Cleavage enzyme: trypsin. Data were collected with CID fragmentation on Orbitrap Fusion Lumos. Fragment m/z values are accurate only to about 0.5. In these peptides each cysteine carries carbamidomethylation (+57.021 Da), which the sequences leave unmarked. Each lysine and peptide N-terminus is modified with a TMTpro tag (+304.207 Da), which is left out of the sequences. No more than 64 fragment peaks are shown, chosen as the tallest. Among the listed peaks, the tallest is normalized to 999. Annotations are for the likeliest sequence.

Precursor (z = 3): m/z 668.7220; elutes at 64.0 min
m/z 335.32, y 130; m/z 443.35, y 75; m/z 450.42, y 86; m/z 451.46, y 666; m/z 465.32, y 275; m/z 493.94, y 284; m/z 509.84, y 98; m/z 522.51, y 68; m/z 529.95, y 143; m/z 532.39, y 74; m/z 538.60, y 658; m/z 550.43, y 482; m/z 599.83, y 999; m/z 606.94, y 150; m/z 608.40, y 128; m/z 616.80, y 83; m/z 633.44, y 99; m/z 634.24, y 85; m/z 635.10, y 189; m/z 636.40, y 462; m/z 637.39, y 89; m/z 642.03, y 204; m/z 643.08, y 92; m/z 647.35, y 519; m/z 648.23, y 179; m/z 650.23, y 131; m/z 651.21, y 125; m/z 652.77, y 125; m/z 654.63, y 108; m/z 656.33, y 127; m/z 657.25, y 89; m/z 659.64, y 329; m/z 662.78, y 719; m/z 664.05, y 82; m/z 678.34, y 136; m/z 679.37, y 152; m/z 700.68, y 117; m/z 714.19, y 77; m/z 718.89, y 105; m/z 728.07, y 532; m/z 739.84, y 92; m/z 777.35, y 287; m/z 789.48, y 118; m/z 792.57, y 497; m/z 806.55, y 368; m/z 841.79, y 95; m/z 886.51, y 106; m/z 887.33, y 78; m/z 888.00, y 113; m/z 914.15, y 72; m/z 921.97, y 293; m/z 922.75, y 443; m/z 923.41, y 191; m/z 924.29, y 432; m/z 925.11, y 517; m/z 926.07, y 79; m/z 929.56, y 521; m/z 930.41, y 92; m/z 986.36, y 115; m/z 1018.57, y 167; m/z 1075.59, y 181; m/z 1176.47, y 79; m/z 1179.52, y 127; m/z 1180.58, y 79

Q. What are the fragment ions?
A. 451.46 (y1) | 550.43 (y2) | 678.34 (y3) | 806.55 (y4) | 1018.57 (y6) | 509.84 (y6(2+)) | 1075.59 (y7) | 538.60 (y7(2+)) | 606.94 (y8(2+)) | 679.37 (b3) | 792.57 (b4) | 929.56 (b5) | 465.32 (b5(2+)) | 493.94 (b6(2+)) | 599.83 (b8(2+)) | 664.05 (b9(2+)) | 728.07 (b10(2+)) | 777.35 (b11(2+)) | 789.48 (y4-NH3) | 718.89 (b10-H2O(2+)) | 662.78 (parent-H2O(3+)) | 930.41 (b5 M+1)

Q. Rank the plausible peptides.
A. NIFLHGPDQQVK
Estimated confidence: firm

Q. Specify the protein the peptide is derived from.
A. Eukaryotic translation initiation factor 2-alpha kinase 1 (EIF2AK1, Q9BQI3), residues 447 to 458.

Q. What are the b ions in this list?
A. b3, b4, b5, b6, b8, b9, b10 and b11.

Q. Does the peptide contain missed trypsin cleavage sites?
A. No, none.

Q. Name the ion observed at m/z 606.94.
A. The peak at m/z 606.94 is y8(2+): the last 8 residues (HGPDQQVK), charge 2+.